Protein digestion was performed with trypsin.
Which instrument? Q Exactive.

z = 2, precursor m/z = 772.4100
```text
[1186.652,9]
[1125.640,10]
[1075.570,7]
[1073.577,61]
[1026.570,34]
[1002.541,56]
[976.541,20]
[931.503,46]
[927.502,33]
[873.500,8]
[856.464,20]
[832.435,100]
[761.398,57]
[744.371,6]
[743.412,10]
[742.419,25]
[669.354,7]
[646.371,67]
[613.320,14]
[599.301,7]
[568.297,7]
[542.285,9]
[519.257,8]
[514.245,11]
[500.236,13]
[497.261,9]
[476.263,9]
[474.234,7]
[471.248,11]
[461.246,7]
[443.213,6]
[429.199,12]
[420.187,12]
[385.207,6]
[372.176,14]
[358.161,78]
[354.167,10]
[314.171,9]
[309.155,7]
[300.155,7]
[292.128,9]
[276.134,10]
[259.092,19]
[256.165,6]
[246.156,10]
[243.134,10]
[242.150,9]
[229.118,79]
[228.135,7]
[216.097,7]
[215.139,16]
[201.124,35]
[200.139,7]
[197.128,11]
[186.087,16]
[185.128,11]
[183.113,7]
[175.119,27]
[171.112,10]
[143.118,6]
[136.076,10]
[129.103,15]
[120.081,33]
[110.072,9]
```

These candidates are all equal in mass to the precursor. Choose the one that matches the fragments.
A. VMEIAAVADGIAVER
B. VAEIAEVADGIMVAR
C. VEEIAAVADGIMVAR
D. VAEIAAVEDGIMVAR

Which one? C, VEEIAAVADGIMVAR. Matched b and y ion counts: 1 for A, 10 for B, 15 for C and 7 for D.

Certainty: 0.99
Peak assignments: 143.118 [int AV-CO] | 171.112 [int AV] | 175.119 [y1] | 185.128 [int IA] | 201.124 [a2] | 215.139 [int EI-CO] | 229.118 [b2] | 242.150 [int AAV] | 243.134 [int EI] | 246.156 [y2] | 256.165 [int IAA] | 259.092 [int EE] | 314.171 [int EIA] | 354.167 [int EEI-H2O] | 358.161 [b3] | 372.176 [int EEI] | 385.207 [int EIAA] | 443.213 [int EEIA] | 471.248 [b4] | 476.263 [y4] | 542.285 [b5] | 613.320 [b6] | 646.371 [y6] | 744.371 [y7-NH3] | 761.398 [y7] | 832.435 [y8] | 931.503 [y9] | 1002.541 [y10] | 1073.577 [y11] | 1186.652 [y12]